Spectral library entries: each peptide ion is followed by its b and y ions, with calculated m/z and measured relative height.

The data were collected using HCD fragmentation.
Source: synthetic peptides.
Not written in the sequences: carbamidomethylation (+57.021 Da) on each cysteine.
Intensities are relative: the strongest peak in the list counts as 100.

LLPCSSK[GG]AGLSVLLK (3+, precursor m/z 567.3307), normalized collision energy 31
147.113 [4][y1] 227.175 [15][b2] 260.197 [6][y2] 373.281 [4][y3]
472.349 [2][y4] 521.835 [1][y9 2+] 559.381 [9][y5] 672.465 [3][y6]
688.882 [6][y12 2+] 729.487 [16][y7] 737.408 [100][y13 2+] 793.950 [3][y14 2+]
800.524 [10][y8] 1042.662 [1][y9] 1129.694 [2][y10] 1216.726 [4][y11]

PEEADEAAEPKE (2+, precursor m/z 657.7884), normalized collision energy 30
148.060 [2][y1] 227.103 [28][b2] 276.155 [11][y2] 356.145 [20][b3]
373.208 [100][y3] 427.182 [24][b4] 502.251 [7][y4] 542.209 [14][b5]
573.288 [13][y5] 644.325 [3][y6] 671.252 [6][b6] 742.289 [14][b7]
773.368 [2][y7] 813.326 [6][b8] 888.395 [28][y8] 942.369 [20][b9]
959.432 [3][y9] 1039.422 [1][b10] 1088.474 [6][y10] 1217.517 [3][y11]

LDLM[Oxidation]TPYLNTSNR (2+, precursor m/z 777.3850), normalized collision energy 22
229.118 [3][b2] 342.202 [8][b3] 376.194 [5][y3] 489.238 [27][b4]
590.285 [35][b5] 591.284 [27][y5] 606.788 [11][y10 2+] 663.330 [32][y11 2+]
704.369 [11][y6] 720.843 [5][y12 2+] 850.401 [5][b7] 867.432 [5][y7]
963.486 [5][b8] 964.485 [100][y8] 1065.532 [35][y9] 1212.568 [8][y10]

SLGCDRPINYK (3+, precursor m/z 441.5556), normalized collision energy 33
147.113 [30][y1] 201.123 [16][b2] 310.176 [24][y2] 395.732 [9][y6 2+]
424.219 [10][y3] 453.246 [3][y7 2+] 533.261 [8][y8 2+] 561.772 [100][y9 2+]
618.314 [7][y10 2+] 634.356 [5][y5] 786.356 [2][b7] 790.457 [2][y6]
905.484 [4][y7]

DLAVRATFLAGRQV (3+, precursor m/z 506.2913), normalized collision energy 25
229.118 [20][b2] 265.656 [6][y5 2+] 300.155 [5][b3] 322.198 [7][y6 2+]
364.208 [3][b7 2+] 395.732 [1][y7 2+] 437.743 [4][b8 2+] 459.267 [31][y4]
494.285 [3][b9 2+] 530.305 [51][y5] 559.825 [5][y10 2+] 609.359 [20][y11 2+]
626.362 [1][b6] 636.365 [3][b12 2+] 643.389 [12][y6] 644.878 [100][y12 2+]
700.394 [1][b13 2+] 727.410 [6][b7] 790.457 [2][y7] 874.478 [21][b8]
987.562 [4][b9]

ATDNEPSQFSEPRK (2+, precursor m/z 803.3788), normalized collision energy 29
173.092 [5][b2] 288.119 [1][b3] 400.267 [26][y3] 402.162 [7][b4]
529.309 [6][y4] 531.205 [26][b5] 538.280 [19][y9 2+] 602.801 [2][y10 2+]
616.341 [10][y5] 659.823 [16][y11 2+] 717.336 [13][y12 2+] 763.410 [13][y6]
767.860 [5][y13 2+] 843.348 [1][b8] 891.468 [4][y7] 978.500 [6][y8]
1075.553 [100][y9] 1204.596 [6][y10] 1206.491 [1][b11] 1318.639 [2][y11]
1433.666 [1][y12]

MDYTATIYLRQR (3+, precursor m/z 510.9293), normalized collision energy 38
175.119 [24][y1] 247.075 [31][b2] 303.178 [11][y2] 368.217 [4][y5 2+]
410.138 [2][b3] 424.759 [7][y6 2+] 459.279 [2][y3] 475.283 [18][y7 2+]
510.801 [50][y8 2+] 561.325 [66][y9 2+] 572.363 [4][y4] 642.857 [100][y10 2+]
700.370 [81][y11 2+] 735.426 [12][y5] 848.510 [5][y6] 949.558 [6][y7]
1020.595 [5][y8] 1121.643 [2][y9]

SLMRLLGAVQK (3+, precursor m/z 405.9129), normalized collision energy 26
147.113 [5][y1] 201.123 [10][b2] 244.636 [2][b4 2+] 275.171 [5][y2]
374.240 [5][y3] 442.787 [7][y8 2+] 445.277 [2][y4] 488.265 [6][b4]
502.298 [22][y5] 508.308 [100][y9 2+] 564.850 [9][y10 2+] 601.349 [11][b5]
615.382 [1][y6] 714.433 [2][b6] 728.466 [2][y7] 771.455 [2][b7]
842.492 [2][b8]

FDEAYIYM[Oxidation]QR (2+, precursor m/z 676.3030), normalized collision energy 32
175.119 [11][y1] 263.103 [100][b2] 303.178 [12][y2] 363.684 [2][y5 2+]
392.145 [48][b3] 450.213 [20][y3] 463.182 [27][b4] 613.276 [86][y4]
626.246 [6][b5] 726.360 [72][y5] 889.424 [61][y6] 960.461 [27][y7]
1089.503 [15][y8] 1204.530 [9][y9]

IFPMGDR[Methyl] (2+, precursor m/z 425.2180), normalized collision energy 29
189.135 [18][y1] 261.160 [7][b2] 295.142 [73][y5 2+] 361.183 [22][y3]
368.676 [3][y6 2+] 492.223 [34][y4] 589.276 [100][y5] 736.345 [2][y6]

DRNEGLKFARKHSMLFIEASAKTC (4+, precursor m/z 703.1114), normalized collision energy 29
179.048 [88][y1] 280.096 [19][y2] 408.191 [12][y3] 479.228 [12][y4]
557.623 [12][b14 3+] 566.260 [31][y5] 595.318 [50][b15 3+] 637.297 [44][y6]
644.340 [100][b16 3+] 658.365 [12][b11 2+] 682.035 [75][b17 3+] 685.326 [19][b6]
725.049 [44][b18 3+] 726.895 [6][b12 2+] 748.728 [19][b19 3+] 766.340 [50][y7]
777.739 [6][b20 3+] 835.931 [12][b14 2+] 879.424 [19][y8] 892.473 [19][b15 2+]
966.007 [25][b16 2+] 1022.549 [6][b17 2+] 1026.492 [12][y9]

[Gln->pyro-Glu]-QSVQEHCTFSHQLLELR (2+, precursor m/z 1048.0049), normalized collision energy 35
175.119 [100][y1] 199.071 [3][b2] 288.203 [88][y2] 298.140 [19][b3]
417.246 [30][y3] 426.198 [32][b4] 530.330 [30][y4] 555.241 [14][b5]
643.414 [29][y5] 662.772 [6][b11 2+] 692.300 [60][b6] 702.359 [15][y11 2+]
726.802 [22][b12 2+] 770.888 [43][y12 2+] 783.344 [8][b13 2+] 835.409 [7][y13 2+]
852.331 [21][b7] 899.439 [5][y14 2+] 904.407 [5][b15 2+] 908.531 [38][y7]
953.378 [11][b8] 995.563 [52][y8] 1100.447 [7][b9] 1142.632 [43][y9]
1187.479 [6][b10] 1243.679 [61][y10] 1324.537 [9][b11] 1403.710 [94][y11]
1452.596 [11][b12] 1540.769 [32][y12] 1565.680 [4][b13] 1669.812 [10][y13]
1807.807 [5][b15]

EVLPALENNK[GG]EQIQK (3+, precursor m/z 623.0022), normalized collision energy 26
147.113 [3][y1] 229.118 [15][b2] 275.171 [3][y2] 342.202 [3][b3]
388.255 [2][y3] 516.314 [2][y4] 558.294 [1][y8 2+] 622.815 [5][y9 2+]
645.357 [4][y5] 679.357 [6][y10 2+] 714.876 [6][y11 2+] 763.402 [100][y12 2+]
819.944 [20][y13 2+] 887.495 [1][y6] 1001.537 [1][y7] 1115.580 [2][y8]
1244.623 [1][y9]